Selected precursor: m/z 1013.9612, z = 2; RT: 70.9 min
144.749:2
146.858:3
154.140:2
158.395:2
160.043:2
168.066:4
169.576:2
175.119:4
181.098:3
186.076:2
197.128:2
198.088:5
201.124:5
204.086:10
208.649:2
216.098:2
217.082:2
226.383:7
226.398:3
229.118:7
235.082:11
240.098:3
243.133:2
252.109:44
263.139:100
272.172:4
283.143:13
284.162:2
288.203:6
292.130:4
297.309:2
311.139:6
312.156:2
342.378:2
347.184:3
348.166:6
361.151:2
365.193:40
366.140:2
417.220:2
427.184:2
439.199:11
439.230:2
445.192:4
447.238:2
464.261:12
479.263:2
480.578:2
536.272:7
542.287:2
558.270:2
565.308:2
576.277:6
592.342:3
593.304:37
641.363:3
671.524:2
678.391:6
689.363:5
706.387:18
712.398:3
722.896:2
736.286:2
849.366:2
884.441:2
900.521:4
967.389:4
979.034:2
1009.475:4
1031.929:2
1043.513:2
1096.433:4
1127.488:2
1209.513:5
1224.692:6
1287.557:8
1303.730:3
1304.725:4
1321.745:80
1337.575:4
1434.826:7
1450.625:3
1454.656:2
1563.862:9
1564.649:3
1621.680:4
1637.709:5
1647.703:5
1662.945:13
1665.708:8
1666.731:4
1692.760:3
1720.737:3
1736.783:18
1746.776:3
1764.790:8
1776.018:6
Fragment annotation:
263.139 → y2
283.143 → a2
311.139 → b2
439.199 → b3
1009.475 → b8
1287.557 → b10
1450.625 → b11
1564.649 → b12
1647.703 → b13-H2O
1665.708 → b13
1736.783 → a14
1746.776 → b14-H2O
1764.790 → b14
Leading candidate: FYQIEGDRYDYNTVPF
Confidence in the match: confident
Bonds covered: 8 of 15
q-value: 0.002
Taxon: Homo sapiens
Observed mass: 2025.908 Da
Stretches of unproven order: F1-Y2, I4-R8, Y9-D10, P15-F16

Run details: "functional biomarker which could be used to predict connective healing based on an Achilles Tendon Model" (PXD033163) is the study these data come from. Sample: Homo sapiens. Sample details: material: Achilles tendon biopsy; clinical group: acute Achilles tendon rupture; method: C18 nanoLC, Q Exactive HF, data-dependent HCD. The protease used was trypsin. Fragmentation was carried out by HCD.